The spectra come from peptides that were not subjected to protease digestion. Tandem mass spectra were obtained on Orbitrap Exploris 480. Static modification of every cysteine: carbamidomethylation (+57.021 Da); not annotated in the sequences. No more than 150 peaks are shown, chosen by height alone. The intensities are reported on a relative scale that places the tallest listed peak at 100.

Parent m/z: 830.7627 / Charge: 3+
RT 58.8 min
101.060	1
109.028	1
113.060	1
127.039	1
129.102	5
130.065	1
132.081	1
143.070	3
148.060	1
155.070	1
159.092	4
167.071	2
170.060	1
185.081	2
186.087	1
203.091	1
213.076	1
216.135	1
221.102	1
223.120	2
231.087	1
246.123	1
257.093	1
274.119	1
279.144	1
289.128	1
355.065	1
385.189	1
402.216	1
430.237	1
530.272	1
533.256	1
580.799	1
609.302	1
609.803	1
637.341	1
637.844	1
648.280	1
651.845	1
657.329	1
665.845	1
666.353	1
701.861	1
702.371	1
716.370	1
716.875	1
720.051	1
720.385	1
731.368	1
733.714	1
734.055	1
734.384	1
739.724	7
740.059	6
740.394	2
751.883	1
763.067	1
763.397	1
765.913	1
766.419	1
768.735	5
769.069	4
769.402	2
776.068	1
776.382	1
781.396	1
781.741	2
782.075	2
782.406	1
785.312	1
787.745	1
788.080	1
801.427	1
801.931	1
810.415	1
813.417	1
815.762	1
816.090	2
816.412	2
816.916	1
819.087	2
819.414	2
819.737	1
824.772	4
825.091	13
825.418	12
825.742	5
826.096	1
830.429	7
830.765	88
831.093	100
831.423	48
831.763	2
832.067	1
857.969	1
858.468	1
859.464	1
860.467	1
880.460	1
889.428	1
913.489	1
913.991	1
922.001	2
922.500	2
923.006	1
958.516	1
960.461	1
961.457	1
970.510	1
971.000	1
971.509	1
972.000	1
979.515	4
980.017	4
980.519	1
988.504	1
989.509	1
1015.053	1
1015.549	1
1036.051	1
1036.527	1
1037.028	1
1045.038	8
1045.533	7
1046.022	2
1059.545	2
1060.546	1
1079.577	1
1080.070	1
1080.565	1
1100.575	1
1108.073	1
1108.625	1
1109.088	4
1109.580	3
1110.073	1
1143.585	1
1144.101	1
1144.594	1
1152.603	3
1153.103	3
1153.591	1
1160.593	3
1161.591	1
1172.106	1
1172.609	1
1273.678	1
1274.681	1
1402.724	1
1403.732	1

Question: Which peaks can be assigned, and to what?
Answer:
y1 +E: 148.06
y6: 731.37
y7 +K: 859.46
y7^2: 430.24
y8 +E: 988.50
y9 +A: 1059.55
y9^2: 530.27
y10 +T: 1160.59
y10^2: 580.80
y11 +L: 1273.68
y11^2: 637.34
y12 +E: 1402.72
y12^2: 701.86
y13^2 +K: 765.91
y14^2 +A: 801.43
y15^2 +L: 857.97
y16^2 +Q: 922.00
y17^2 +D: 979.52
y18^2 +M: 1045.04
y19^2 +K: 1109.09
y19^3: 739.72
y20^2 +S: 1152.60
y20^3: 768.74
b2 +WS: 274.12
b3 +K: 402.22
b4 +M: 533.26
b5 +D: 648.28
b7 +QL: 889.43
b8 +A: 960.46
b10^2 +KE: 609.30
b11^2 +L: 665.85
b12^2 +T: 716.37
b13^2 +A: 751.88
b14^2 +E: 816.41
b15^2 +K: 880.46
b16^2 +R: 958.52
b17^2 +L: 1015.05
b18^2 +E: 1079.58
b19^2 +G: 1108.07
b20^2 +Q: 1172.11
y8-18: 970.51
y16-17^2: 913.49
y17-17^2: 971.00
y18-17^2: 1036.53
y19-17^2: 1100.58
y20-17^2: 1144.10
b3-17: 385.19
b11-17^2: 657.33
a2: 246.12
p-17^3: 825.09
p^3: 830.77
int. GQ: 186.09
int. SK: 216.14
Imm-W: 159.09
b10^2+i: 609.80
y11^2+i: 637.84
b11^2+i: 666.35
b12^2+i: 716.88
y19^3+i: 740.06
y19^3+2i: 740.39
y13^2+i: 766.42
y20^3+i: 769.07
y20^3+2i: 769.40
y14^2+i: 801.93
b14^2+i: 816.92
p-17^3+i: 825.42
p^3+i: 831.09
p^3+2i: 831.42
p^3+3i: 831.76
y15^2+i: 858.47
y7+i: 860.47
y16-17^2+i: 913.99
y16^2+i: 922.50
y16^2+2i: 923.01
b8+i: 961.46
y17-17^2+i: 971.51
y17^2+i: 980.02
y17^2+2i: 980.52
y8+i: 989.51
b17^2+i: 1015.55
y18-17^2+i: 1037.03
y18^2+i: 1045.53
y9+i: 1060.55
b18^2+i: 1080.07
b18^2+2i: 1080.57
y19^2+i: 1109.58
y19^2+2i: 1110.07
y20-17^2+i: 1144.59
y20^2+i: 1153.10
y10+i: 1161.59
b20^2+i: 1172.61
y11+i: 1274.68
y12+i: 1403.73

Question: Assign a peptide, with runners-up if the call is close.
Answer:
1. WSKMDQLAKELTAEKRLEGQE - almost certain